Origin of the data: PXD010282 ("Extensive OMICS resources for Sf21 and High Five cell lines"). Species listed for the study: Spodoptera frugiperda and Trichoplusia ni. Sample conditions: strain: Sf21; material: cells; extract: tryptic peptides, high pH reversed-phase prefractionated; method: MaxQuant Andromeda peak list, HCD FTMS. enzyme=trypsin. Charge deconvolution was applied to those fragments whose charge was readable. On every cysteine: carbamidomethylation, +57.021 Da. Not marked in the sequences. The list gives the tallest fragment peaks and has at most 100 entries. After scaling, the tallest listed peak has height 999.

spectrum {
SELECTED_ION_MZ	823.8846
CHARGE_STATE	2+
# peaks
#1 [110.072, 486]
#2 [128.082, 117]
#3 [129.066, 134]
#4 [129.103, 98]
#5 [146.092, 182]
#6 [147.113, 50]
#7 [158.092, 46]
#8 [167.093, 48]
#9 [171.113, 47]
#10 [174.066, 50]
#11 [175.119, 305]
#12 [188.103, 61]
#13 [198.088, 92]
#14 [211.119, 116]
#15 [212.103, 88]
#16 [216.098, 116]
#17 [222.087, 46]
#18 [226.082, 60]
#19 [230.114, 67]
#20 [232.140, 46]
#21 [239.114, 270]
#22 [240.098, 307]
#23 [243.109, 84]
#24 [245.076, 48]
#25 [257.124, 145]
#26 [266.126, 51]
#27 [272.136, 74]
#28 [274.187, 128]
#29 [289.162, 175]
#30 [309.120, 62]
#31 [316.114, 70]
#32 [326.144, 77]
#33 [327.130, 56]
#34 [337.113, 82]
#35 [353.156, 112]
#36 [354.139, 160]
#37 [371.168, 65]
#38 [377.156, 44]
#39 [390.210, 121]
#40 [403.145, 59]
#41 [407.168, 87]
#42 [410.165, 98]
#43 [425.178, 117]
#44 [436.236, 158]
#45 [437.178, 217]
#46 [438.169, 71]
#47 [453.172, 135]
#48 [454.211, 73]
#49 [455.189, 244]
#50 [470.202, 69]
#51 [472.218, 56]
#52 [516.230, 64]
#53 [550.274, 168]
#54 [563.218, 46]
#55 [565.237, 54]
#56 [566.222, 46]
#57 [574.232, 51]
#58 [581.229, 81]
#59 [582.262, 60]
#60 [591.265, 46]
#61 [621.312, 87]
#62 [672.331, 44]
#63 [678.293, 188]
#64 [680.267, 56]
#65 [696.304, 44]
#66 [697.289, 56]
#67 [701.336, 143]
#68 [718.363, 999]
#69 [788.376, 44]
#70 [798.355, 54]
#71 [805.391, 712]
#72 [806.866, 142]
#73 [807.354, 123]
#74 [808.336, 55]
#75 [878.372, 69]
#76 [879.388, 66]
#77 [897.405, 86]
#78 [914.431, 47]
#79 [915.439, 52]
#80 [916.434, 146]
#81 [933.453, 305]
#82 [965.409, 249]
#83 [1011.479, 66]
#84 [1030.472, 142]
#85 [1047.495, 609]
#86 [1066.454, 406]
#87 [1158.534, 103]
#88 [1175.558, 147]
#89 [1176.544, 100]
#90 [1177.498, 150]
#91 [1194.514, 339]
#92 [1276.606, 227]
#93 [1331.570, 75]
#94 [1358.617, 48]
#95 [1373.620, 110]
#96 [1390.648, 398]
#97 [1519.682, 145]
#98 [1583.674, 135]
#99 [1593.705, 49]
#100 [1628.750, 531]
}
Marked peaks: 175.119: y1; 289.162: y2; 436.236: y3; 550.274: y4; 621.312: y5; 718.363: y6; 805.391: y7; 933.453: y8; 1047.495: y9; 1175.558: y10; 1276.606: y11; 1390.648: y12; 257.124: b2; 371.168: b3; 472.218: b4; 1358.617: b12; 158.092: y1-NH3; 272.136: y2-NH3; 701.336: y6-NH3; 788.376: y7-NH3; 915.439: y8-H2O; 916.434: y8-NH3; 1030.472: y9-NH3; 1158.534: y10-NH3; 1373.620: y12-NH3; 239.114: b2-H2O; 240.098: b2-NH3; 353.156: b3-H2O; 354.139: b3-NH3; 454.211: b4-H2O; 455.189: b4-NH3; 582.262: b5-H2O; 696.304: b6-H2O; 697.289: b6-NH3; 1194.514: b11-NH3; 188.103: int. NT-CO; 198.088: int. NT-H2O; 212.103: int. TQ-H2O; 216.098: int. NT; 230.114: int. TQ; 243.109: int. QN
Proposed sequence: QQNTQNQSPANFNR
How sure: confident, 99%
Close rivals: n/a
Modifications: none
Elemental formula: C66H103N25O25
Monoisotopic mass: 1645.7557 Da
Intensity explained: 55%
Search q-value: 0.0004
Protein: RNA-binding protein 28 isoform X1 (LOC118271412, A0A9R0DQS5)
Protein positions: 663-676
Measured neutral mass: 1645.755 Da